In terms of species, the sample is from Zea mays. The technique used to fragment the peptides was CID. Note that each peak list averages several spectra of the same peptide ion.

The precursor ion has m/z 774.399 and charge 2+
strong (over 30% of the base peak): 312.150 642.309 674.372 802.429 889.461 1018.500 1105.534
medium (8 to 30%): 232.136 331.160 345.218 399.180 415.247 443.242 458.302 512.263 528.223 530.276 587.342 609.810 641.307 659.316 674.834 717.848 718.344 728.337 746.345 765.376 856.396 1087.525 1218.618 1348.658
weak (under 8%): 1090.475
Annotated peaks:
| m/z | ion |
|---|---|
| 232.136 | y2+ +GR |
| 345.218 | y3+ +L |
| 458.302 | y4+ +L |
| 587.342 | y5+ +E |
| 674.372 | y6+ +S |
| 802.429 | y7+ +Q |
| 889.461 | y8+ +S |
| 1018.500 | y9+ +E |
| 1105.534 | y10+ +S |
| 1218.618 | y11+ +L |
| 609.810 | y11++ |
| 717.848 | y13++ +SE |
| 443.242 | b4+ |
| 530.276 | b5+ +S |
| 659.316 | b6+ +E |
| 746.345 | b7+ +S |
| 1090.475 | b10+ +QSE |
| 1087.525 | y10-H2O+ |
| 312.150 | b3-H2O+ |
| 512.263 | b5-H2O+ |
| 641.307 | b6-H2O+ |
| 728.337 | b7-H2O+ |
| 856.396 | b8-H2O+ |
| 415.247 | a4+ |
| 718.344 | a7+ |
| 765.376 | precursor-H2O++ |
ID: ISELSESQSELLGR
Match confidence: almost certain, 99%
Alternatives: none found
Chemical formula: C64H110N18O26
Explained intensity: 89%
Backbone bonds with an ion: 11 of 13
Residues the ladder does not order: S2-E3, G13-R14